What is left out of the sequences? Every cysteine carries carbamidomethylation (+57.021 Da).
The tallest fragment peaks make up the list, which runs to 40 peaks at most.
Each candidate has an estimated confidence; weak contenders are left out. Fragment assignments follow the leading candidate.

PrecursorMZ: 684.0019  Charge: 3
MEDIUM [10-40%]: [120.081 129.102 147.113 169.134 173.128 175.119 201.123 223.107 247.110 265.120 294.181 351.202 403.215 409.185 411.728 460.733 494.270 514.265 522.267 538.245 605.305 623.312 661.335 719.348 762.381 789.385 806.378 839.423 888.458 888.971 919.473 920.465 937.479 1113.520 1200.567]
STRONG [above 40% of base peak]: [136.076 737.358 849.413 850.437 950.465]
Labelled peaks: 120.081 (immonium F), 129.102 (a(2)), 136.076 (immonium Y), 147.113 (y(1)), 173.128 (IS-28 internal), 201.123 (IS internal), 265.120 (YT internal), 294.181 (y(2)), 351.202 (y(3)), 409.185 (b(4)), 460.733 (b(9)-17^2), 494.270 (a(5)), 514.265 (y(4)), 522.267 (b(5)), 605.305 (b(6)-18), 623.312 (b(6)), 661.335 (y(5)), 719.348 (b(7)-18), 737.358 (b(7)), 762.381 (y(6)), 849.413 (y(7)), 850.437 (b(8)), 937.479 (b(9)), 950.465 (y(8)), 1113.520 (y(9)), 1200.567 (y(10))
Assignment: GVDHITNISYTSTFYGFK
Confidence in the match: confident
PTMs: none | Chemical formula: C95H136N22O29 | Theoretical neutral mass: 2048.9844 Da | Matched intensity: 78% | Bonds covered: 14 of 17 | Measured neutral mass: 2048.984 Da

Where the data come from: The fragments were produced by HCD. These are synthetic peptides, not a digest.